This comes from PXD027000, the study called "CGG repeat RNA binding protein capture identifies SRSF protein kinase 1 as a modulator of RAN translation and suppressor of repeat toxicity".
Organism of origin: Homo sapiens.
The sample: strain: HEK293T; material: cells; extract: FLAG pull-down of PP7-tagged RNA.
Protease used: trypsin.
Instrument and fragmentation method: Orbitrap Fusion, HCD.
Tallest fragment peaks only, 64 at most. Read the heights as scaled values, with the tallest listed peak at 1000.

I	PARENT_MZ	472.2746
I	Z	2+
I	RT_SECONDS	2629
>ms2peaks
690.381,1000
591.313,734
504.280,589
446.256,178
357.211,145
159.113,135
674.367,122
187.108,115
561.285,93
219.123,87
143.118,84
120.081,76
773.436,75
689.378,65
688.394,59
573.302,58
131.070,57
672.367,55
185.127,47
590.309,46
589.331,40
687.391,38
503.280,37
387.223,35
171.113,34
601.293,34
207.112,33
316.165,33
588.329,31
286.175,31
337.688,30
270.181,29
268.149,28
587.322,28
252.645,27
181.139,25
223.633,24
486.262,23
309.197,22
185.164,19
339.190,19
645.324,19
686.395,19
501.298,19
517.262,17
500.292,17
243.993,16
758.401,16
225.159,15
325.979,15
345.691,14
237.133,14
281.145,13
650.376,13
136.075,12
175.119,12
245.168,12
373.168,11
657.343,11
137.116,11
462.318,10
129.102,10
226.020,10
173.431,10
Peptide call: GLVLDHGAR[Label:13C(6)] (prob. 0.99)
Theoretical neutral mass: 942.5342 Da
Bond coverage: 6 of 8
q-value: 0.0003
Neutral mass: 942.535 Da
Residues whose order the peaks leave open: G1-L2, G7-A8
Annotation: a2 (143.118) | b2 (171.113) | y1 (181.139) | y4²⁺ (223.633) | b3 (270.181) | y5²⁺ (281.145) | y3 (309.197) | y6²⁺ (337.688) | y7²⁺ (387.223) | y4 (446.256) | y5 (561.285) | y6-NH3 (657.343) | y6 (674.367) | y7 (773.436)